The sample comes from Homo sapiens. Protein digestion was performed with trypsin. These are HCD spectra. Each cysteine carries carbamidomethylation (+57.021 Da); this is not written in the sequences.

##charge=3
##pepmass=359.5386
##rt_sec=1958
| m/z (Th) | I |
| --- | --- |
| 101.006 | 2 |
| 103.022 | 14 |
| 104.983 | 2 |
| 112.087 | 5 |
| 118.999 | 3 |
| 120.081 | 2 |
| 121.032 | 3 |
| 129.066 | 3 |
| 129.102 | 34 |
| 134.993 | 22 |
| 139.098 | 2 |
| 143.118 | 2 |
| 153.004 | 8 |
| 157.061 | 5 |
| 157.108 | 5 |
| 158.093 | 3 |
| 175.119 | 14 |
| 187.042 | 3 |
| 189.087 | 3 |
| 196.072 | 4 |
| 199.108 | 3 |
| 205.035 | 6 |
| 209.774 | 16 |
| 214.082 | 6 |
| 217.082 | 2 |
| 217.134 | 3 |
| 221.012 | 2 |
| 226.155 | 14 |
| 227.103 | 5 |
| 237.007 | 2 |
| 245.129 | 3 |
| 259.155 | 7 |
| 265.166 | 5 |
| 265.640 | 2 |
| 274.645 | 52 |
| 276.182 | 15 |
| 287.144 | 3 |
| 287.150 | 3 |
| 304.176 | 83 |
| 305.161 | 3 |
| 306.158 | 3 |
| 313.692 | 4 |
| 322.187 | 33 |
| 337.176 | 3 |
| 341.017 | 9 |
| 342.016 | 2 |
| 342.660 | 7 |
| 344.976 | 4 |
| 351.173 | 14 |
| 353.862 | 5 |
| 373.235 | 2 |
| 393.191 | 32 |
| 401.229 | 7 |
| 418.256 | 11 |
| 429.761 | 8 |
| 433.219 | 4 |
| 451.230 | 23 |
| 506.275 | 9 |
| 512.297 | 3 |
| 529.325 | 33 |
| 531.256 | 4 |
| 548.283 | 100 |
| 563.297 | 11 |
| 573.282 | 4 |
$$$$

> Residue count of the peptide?
Number of residues: 8.

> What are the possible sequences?
- RFPKPEFR (99%)

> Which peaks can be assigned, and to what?
548.283 y4, 304.176 b2, 274.645 y4^2, 322.187 y2, 529.325 b4, 451.230 y3, 276.182 a2, 226.155 int. PK, 175.119 y1, 401.229 b3, 112.087 imm(R-NH3), 157.108 y1-H2O, 265.166 b4^2, 353.862 precursor-NH3^3, 227.103 int. PE, 531.256 y4-NH3, 433.219 y3-H2O, 313.692 b5^2, 199.108 int. PE-CO, 217.134 int. FP-CO, 287.150 b2-NH3, 512.297 b4-NH3, 245.129 int. FP, 158.093 y1-NH3, 305.161 y2-NH3, 120.081 imm(F), 265.640 y4-H2O^2, 373.235 a3